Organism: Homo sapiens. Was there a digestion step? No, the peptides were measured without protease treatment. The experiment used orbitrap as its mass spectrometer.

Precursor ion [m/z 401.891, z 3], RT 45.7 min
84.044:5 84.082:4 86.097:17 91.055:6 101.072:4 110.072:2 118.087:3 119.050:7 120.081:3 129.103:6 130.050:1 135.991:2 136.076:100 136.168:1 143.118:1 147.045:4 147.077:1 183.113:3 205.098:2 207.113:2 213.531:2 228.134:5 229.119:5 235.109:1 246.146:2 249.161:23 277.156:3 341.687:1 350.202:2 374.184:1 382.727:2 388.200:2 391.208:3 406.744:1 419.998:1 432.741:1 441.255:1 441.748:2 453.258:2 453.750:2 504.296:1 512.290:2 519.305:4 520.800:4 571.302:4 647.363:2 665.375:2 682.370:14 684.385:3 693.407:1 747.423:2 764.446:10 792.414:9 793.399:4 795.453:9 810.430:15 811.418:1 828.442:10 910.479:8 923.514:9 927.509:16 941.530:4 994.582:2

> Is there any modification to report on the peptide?
Nope.

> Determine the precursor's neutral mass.
(m/z − 1.00728) × 3 = 1202.651 Da.

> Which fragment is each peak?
{"y1 +V": 118.087, "y2 +Q": 246.146, "y5 +RYK": 693.407, "y6 +A": 764.446, "y6^2+": 382.727, "y7 +Y": 927.509, "y8^2+ +L": 520.800, "b2 +YL": 277.156, "y2-H2O": 228.134, "y2-NH3": 229.119, "y6-NH3": 747.423, "y7-NH3": 910.479, "y8-NH3^2+": 512.290, "a2": 249.161, "int YA-CO": 207.113, "int YA": 235.109, "int YAR": 391.208, "int LYAR": 504.296, "int ARYK": 519.305, "imm Q-NH3": 84.044, "imm K-NH3": 84.082, "imm L/I": 86.097, "imm Q": 101.072, "imm Y": 136.076}

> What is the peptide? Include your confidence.
YLYARYKQV
Probability: 99%

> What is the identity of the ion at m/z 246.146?
The ion y2 accounts for m/z 246.146: the last 2 residues (QV), charge 1+.

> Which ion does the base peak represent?
The peak at m/z 136.076 is imm Y: the immonium ion of tyrosine.